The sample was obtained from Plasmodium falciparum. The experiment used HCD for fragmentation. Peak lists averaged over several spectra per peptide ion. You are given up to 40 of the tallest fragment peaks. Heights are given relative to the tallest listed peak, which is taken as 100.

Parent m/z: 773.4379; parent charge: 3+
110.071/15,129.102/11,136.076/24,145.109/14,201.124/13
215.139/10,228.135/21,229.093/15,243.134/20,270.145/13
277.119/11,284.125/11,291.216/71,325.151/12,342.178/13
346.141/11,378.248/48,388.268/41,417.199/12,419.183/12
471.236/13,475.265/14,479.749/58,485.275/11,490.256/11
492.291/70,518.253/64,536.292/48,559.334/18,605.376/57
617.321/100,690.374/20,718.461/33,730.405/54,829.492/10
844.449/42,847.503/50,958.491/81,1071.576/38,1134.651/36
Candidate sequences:
* (+144.10)-C(+57.02)NVVLNNLISSIEIINSK(+144.10) | 99%
Cleavages seen: 14 of 17 | Residues the ladder does not order: C1-N2, S10-I12
Fragment annotation: 617.321 -> b4 | 958.491 -> b7 | 291.216 -> y1 | 492.291 -> y3 | 518.253 -> b3 | 605.376 -> y4 | 730.405 -> b5 | 847.503 -> y6 | 378.248 -> y2 | 844.449 -> b6 | 1071.576 -> b8 | 1134.651 -> y9 | 718.461 -> y5 | 228.135 -> int(LN) | 243.134 -> int(IE) | 229.093 -> int(NN) | 145.109 -> intact tag | 475.265 -> y3-NH3 | 342.178 -> int(LNN) | 201.124 -> int(IS) | 419.183 -> b2 | 417.199 -> int(SSIE) | 490.256 -> a3 | 829.492 -> y6-H2O | 215.139 -> int(IE-CO)